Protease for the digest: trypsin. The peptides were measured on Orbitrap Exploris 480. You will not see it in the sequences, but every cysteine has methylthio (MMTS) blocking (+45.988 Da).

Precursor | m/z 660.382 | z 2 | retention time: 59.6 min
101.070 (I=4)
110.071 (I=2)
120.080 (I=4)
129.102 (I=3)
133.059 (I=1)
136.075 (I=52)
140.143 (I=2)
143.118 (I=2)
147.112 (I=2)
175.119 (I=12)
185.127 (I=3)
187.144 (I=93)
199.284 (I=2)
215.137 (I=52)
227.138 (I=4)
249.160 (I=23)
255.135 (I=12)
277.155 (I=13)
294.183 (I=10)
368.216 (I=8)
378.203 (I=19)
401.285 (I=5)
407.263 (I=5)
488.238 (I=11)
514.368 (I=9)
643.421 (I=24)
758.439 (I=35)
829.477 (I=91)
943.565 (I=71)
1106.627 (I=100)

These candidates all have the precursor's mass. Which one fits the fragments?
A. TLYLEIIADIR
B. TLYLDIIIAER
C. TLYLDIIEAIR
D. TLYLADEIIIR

Option: D; peptide: TLYLADEIIIR. b and y ion matches: 5 for A, 4 for B, 4 for C and 8 for D.

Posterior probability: 99%
Matched peaks:
187.144 → a2
829.477 → y7
215.137 → b2
136.075 → imm. Y
758.439 → y6
643.421 → y5
249.160 → int(LY-CO)
378.203 → b3
277.155 → int(LY)
175.119 → y1
514.368 → y4
401.285 → y3
185.127 → int(LA)